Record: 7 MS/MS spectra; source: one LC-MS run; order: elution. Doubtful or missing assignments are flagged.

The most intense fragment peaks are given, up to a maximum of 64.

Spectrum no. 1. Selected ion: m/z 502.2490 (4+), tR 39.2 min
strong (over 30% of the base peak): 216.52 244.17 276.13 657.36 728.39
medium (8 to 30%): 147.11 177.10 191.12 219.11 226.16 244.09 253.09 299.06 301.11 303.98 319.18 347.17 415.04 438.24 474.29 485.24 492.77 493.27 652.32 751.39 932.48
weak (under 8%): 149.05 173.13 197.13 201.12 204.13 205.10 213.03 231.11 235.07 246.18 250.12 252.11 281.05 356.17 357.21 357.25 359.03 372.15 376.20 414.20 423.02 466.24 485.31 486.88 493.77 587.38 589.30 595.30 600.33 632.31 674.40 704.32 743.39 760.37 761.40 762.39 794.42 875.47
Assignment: no peptide assigned

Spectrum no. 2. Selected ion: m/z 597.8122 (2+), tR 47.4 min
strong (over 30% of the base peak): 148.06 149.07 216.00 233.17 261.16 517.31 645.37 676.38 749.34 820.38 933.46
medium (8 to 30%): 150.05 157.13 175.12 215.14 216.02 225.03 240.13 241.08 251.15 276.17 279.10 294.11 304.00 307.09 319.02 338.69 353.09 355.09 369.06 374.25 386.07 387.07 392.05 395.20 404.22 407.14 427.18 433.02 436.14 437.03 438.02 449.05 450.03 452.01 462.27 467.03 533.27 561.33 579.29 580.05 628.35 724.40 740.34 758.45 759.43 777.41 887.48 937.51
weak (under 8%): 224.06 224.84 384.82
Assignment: LFLASEQETR selected as M+1 (confidence 0.99)
Chemical formula: C52H84N14O18 | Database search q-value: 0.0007 | Taxon: Danio rerio
Marked peaks: [(175.12, "y1"), (233.17, "a2"), (261.16, "b2"), (276.17, "y2"), (374.25, "b3"), (533.27, "y4"), (749.34, "y6"), (820.38, "y7"), (933.46, "y8")]

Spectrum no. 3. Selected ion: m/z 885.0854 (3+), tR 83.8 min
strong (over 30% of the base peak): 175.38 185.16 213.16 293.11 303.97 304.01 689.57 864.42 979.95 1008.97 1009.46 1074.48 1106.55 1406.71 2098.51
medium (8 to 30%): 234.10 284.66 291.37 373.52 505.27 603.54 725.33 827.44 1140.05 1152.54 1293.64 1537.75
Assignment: VLYEMGPEYYNSVELASFHSTSK selected as M+2 (confidence 0.90)
Chemical formula: C120H175N27O39S | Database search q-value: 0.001 | Taxon: Danio rerio
Marked peaks: [(185.16, "a2"), (213.16, "b2"), (505.27, "b4"), (864.42, "y8"), (979.95, "y17^2"), (1106.55, "y10"), (1406.71, "y13")]

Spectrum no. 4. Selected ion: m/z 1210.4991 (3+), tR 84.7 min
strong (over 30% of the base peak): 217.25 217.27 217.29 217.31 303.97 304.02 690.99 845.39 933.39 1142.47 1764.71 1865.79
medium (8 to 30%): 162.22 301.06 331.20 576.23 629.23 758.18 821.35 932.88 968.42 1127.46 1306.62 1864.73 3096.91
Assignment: YATHFPQPGDEGYDDAPSFEDFSSFM(+15.99)DNNPSK selected as M+1 (confidence 0.60)
Marked peaks: [(331.20, "y3"), (576.23, "internal PSFED"), (821.35, "y7"), (845.39, "b7"), (932.88, "y16^2"), (968.42, "y8"), (1142.47, "y10"), (1764.71, "b16")]

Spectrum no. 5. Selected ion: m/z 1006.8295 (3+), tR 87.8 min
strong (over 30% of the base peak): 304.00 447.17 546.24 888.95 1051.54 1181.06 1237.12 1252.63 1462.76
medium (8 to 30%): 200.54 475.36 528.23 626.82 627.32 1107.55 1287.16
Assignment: TSEEVIEEPEVWGAPLPEQHLDSSLAR (confidence 0.60)
Marked peaks: [(447.17, "b4"), (528.23, "b5-H2O"), (546.24, "b5"), (626.82, "y11^2"), (627.32, "y11^2 M+1"), (888.95, "y16^2"), (1051.54, "y19^2"), (1107.55, "y20-NH3^2"), (1237.12, "y22^2"), (1252.63, "y11"), (1462.76, "y13")]

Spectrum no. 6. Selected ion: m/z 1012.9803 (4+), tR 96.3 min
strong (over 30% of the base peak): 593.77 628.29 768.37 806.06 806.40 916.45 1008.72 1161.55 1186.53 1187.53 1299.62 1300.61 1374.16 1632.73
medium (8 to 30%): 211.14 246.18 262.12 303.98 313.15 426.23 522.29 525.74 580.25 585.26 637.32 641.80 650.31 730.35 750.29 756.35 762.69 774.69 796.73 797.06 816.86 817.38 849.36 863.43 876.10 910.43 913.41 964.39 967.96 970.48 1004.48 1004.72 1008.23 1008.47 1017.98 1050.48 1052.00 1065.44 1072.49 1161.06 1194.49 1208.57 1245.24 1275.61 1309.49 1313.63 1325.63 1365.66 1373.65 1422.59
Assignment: NSIHDFQAHPEFIITDSVHNIPLIDETDVDDESER selected as M+1 (confidence 0.90)
Chemical formula: C175H263N47O64 | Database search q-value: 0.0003 | Taxon: Danio rerio
Marked peaks: [(525.74, "b9^2"), (730.35, "b19^3"), (750.29, "y6"), (768.37, "b20^3"), (806.06, "b21^3"), (806.40, "b21^3 M+1"), (816.86, "y14^2"), (849.36, "y7"), (876.10, "b23^3"), (913.41, "b8"), (964.39, "y8"), (967.96, "b17-H2O^2"), (1008.23, "prec-H2O^4"), (1008.47, "prec-NH3^4"), (1008.72, "prec-NH3^4 M+1"), (1017.98, "b18-NH3^2"), (1050.48, "b9"), (1065.44, "y9"), (1208.57, "b21^2"), (1245.24, "y32^3"), (1309.49, "y11"), (1422.59, "y12"), (1632.73, "y14")]

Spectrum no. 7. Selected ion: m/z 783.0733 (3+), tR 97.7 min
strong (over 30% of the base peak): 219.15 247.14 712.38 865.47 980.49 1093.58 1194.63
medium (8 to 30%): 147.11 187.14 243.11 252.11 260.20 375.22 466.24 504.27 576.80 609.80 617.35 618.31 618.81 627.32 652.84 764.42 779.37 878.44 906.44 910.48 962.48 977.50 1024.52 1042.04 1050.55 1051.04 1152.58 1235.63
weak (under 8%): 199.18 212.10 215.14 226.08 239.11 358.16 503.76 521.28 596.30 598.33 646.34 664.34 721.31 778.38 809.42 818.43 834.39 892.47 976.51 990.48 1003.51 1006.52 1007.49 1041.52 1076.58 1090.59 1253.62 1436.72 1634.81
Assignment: FVITHNPTNQTLDTFIEDLK selected as M+1 (confidence 0.99)
Chemical formula: C106H164N26O34 | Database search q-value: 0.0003 | Taxon: Danio rerio
Marked peaks: [(147.11, "y1"), (187.14, "internal IT-CO"), (212.10, "internal NP"), (215.14, "internal IT"), (219.15, "a2"), (239.11, "internal TH"), (243.11, "internal NQ"), (247.14, "b2"), (252.11, "internal HN"), (260.20, "y2"), (358.16, "internal IED"), (375.22, "y3"), (466.24, "internal ITHN"), (503.76, "b9-H2O^2"), (504.27, "y4"), (576.80, "b10^2"), (598.33, "b5"), (617.35, "y5"), (618.31, "b11-H2O^2"), (618.81, "b11-NH3^2"), (627.32, "b11^2"), (652.84, "y11-H2O^2"), (712.38, "b6"), (764.42, "y6"), (809.42, "b7"), (865.47, "y7"), (892.47, "b8-H2O"), (910.48, "b8"), (962.48, "y8-H2O"), (977.50, "b17-H2O^2"), (980.49, "y8"), (1006.52, "b9-H2O"), (1007.49, "b9-NH3"), (1024.52, "b9"), (1041.52, "y18-H2O^2"), (1093.58, "y9"), (1152.58, "b10"), (1194.63, "y10"), (1235.63, "b11-H2O"), (1253.62, "b11"), (1436.72, "y12"), (1634.81, "y14")]

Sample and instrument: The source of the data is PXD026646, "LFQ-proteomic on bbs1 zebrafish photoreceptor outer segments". Material from Danio rerio was analysed. Study of the role of Bbs1/BBSome in zebrafish photoreceptor outer segment protein composition. Outer segments were mechanically isolated and sucrose-gradient enriched from adult (5 month) zygotic bbs1 mutants and wild-type sibling controls (4 pooled samples each) and analysed by label-free quantitative proteomics. Outer segments isolated from dissected retinae, sucrose gradient enrichment, iST kit digestion (trypsin), iRT spike-in; nanoLC C18 (M-Class) on Q Exactive HF-X, DDA top20 HCD, label-free quantification. Conditions of this sample: material: photoreceptor outer segments (retina); genotype: bbs1 knockout; time: adult, 5 months; extract: sucrose gradient enriched outer segments. Enzyme used for proteolysis: trypsin. Peptide fragmentation: HCD.